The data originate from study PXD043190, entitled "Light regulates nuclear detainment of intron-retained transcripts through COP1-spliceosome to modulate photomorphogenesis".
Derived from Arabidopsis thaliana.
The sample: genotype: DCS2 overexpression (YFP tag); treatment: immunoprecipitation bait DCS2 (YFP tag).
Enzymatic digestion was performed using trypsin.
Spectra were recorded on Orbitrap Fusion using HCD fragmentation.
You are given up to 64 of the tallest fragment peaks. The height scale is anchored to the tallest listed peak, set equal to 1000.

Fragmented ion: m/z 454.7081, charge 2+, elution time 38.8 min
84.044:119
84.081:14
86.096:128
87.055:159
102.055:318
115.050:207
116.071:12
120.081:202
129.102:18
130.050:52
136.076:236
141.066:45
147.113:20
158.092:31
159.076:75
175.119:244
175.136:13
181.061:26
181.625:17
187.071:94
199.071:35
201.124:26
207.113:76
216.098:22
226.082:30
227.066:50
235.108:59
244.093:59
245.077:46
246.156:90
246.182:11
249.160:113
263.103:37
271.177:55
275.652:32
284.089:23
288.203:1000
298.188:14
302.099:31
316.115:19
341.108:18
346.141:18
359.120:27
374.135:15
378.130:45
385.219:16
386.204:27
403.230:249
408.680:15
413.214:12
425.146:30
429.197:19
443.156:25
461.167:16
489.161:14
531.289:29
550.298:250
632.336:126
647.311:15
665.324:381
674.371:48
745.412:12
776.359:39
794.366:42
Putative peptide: GGEDFDIR (60%); or ENDFDLR (40%)
More than one sequence is compatible with the scan.
Measured neutral mass: 907.402 Da
Marked peaks for the leading candidate:
175.12	y1
288.20	y2
403.23	y3
550.30	y4
275.65	y4++
665.32	y5
794.37	y6
115.05	b2
244.09	b3
359.12	b4
158.09	y1-NH3
271.18	y2-NH3
385.22	y3-H2O
386.20	y3-NH3
647.31	y5-H2O
776.36	y6-H2O
226.08	b3-H2O
341.11	b4-H2O
87.06	a2
216.10	a3
159.08	internal GE-CO
187.07	internal GE
227.07	internal ED-H2O
235.11	internal DF-CO
245.08	internal ED
263.10	internal DF
284.09	internal GED-H2O
302.10	internal GED
378.13	internal DFD
84.04	imm. E-H2O
86.10	imm. L/I
102.06	imm. E
120.08	imm. F